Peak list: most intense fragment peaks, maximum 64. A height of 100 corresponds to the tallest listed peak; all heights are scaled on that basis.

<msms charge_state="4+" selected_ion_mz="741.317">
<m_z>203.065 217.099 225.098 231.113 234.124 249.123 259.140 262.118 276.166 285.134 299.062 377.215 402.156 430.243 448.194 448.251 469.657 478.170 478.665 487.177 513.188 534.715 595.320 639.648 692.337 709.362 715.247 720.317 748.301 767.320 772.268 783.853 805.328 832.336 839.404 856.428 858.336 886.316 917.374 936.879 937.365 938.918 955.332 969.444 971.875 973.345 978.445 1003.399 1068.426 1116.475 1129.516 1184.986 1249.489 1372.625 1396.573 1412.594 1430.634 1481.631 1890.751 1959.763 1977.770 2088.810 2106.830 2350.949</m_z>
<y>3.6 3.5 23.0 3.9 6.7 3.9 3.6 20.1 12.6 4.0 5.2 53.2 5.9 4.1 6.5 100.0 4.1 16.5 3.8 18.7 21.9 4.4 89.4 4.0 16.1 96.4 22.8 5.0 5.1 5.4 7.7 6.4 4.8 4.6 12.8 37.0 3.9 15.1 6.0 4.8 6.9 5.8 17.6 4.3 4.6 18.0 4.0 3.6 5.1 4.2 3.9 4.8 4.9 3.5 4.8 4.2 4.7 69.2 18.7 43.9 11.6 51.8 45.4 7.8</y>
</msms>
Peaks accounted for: y2 (276.166), y3 (377.215), y4 (448.251), y5 (595.320), y6 (709.362), y7 (856.428), y10 (1129.516), y12 (1372.625), y14++ (783.853), y16++ (938.918), b2 (225.098), b4 (513.188), b6 (715.247), b7 (772.268), b8 (886.316), b9 (973.345), b9++ (487.177), b11 (1249.489), b12 (1396.573), b13++ (767.320), b16++ (917.374), b17 (1890.751), b18 (1977.770), b19 (2106.830), y2-NH3 (259.140), y4-H2O (430.243), y6-NH3 (692.337), y7-NH3 (839.404), y13-NH3 (1412.594), b9-H2O (955.332), b9-H2O++ (478.170), b9-NH3++ (478.665), b10-H2O (1068.426), b10-H2O++ (534.715), b17-H2O++ (936.879), b17-NH3++ (937.365), b18-H2O (1959.763), b19-H2O (2088.810), precursor++ (1481.631), int SD (203.065), int FN-CO (234.124), int FN (262.118), int FH (285.134)
Putative peptide: HSC(+57.02)QSDGNSIYFHGNEGSEFNFATTR, confident, 99%
Modified residues: carbamidomethylation on C3
Theoretical neutral mass: 2961.2372 Da
Share of listed intensity explained: 90%
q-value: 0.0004
Protein match: Reelin (RELN, P78509)
Protein's organism: Homo sapiens
Neutral mass: 2961.239 Da

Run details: Sampled organism(s): Homo sapiens. Recorded for this sample: material: cerebrospinal fluid. Enzyme: trypsin. Data were collected on Q Exactive. Fragment peaks have been charge-reduced to 1+ wherever their charge could be determined.